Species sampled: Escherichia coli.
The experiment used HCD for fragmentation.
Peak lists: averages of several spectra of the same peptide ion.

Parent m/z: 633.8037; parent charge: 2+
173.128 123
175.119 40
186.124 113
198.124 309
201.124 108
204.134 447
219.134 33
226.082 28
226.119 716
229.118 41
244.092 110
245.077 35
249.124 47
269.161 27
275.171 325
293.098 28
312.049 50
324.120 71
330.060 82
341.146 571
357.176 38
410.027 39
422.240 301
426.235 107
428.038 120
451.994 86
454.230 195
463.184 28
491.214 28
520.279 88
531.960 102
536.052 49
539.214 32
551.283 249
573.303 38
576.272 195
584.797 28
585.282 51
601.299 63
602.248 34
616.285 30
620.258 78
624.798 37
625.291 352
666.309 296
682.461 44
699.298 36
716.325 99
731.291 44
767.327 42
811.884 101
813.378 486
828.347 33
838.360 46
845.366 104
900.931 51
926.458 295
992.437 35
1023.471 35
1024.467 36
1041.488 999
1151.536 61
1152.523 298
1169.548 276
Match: PQDLFDEFAGK, 0.99
Chemical formula: C58H83N13O19
Matched intensity: 84%
From protein: 2-oxoglutarate dehydrogenase E1 component (sucA, P0AFG3)
Residues whose order the peaks leave open: G10-K11
Fragment assignments: 186.124 y2-H2O | 198.124 a2 | 201.124 internal DL-CO | 204.134 y2 | 226.119 b2 | 229.118 internal DL | 244.092 internal QD | 245.077 internal DE | 275.171 y3 | 324.120 b3-NH3 | 341.146 b3 | 357.176 internal QDL | 422.240 y4 | 426.235 a4 | 454.230 b4 | 463.184 internal DEFA | 491.214 internal DLFD | 539.214 internal FDEF | 551.283 y5 | 573.303 a5 | 576.272 y10-H2O^2+ | 585.282 y10^2+ | 601.299 b5 | 624.798 parent-H2O^2+ | 625.291 parent-NH3^2+ | 666.309 y6 | 699.298 b6-NH3 | 716.325 b6 | 813.378 y7 | 828.347 b7-NH3 | 845.366 b7 | 926.458 y8 | 992.437 b8 | 1023.471 y9-H2O | 1024.467 y9-NH3 | 1041.488 y9 | 1151.536 y10-H2O | 1152.523 y10-NH3 | 1169.548 y10